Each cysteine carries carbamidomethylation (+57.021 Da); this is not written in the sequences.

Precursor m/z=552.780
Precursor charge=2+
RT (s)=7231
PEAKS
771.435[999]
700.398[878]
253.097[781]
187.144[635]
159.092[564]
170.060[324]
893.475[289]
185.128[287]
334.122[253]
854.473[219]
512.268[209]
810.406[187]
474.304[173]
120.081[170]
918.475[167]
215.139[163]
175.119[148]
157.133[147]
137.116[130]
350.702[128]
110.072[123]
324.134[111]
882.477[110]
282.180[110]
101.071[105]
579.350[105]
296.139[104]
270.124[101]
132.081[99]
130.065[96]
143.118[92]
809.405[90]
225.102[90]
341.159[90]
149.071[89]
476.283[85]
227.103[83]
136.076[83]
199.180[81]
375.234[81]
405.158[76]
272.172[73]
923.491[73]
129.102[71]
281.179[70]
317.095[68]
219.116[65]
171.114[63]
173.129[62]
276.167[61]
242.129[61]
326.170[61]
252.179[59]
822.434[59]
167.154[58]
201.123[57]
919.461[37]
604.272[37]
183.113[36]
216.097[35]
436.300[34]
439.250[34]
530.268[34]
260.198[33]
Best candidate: WM[Oxidation]APEVVTR
Posterior probability: 99%
Competing matches: none close
Elemental formula: C49H77N13O14S; Matched intensity: 40%
Interpreted peaks: 175.119 y1, 276.167 y2, 375.234 y3, 474.304 y4, 700.398 y6, 350.702 y6++, 771.435 y7, 918.475 y8, 334.122 b2, 405.158 b3, 854.473 y8-CH4SO, 270.124 b2-CH4SO, 341.159 b3-CH4SO, 326.170 PEV internal, 159.092 W immonium

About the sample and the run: Taxonomy: Homo sapiens. Experimental condition: material: formalin-fixed paraffin-embedded tumor tissue; clinical group: diffuse large B-cell lymphoma; mixed: patient tumor and super-SILAC cell line standard; extract: tryptic peptides, strong anion exchange fractionation. Tandem mass spectra were obtained by HCD.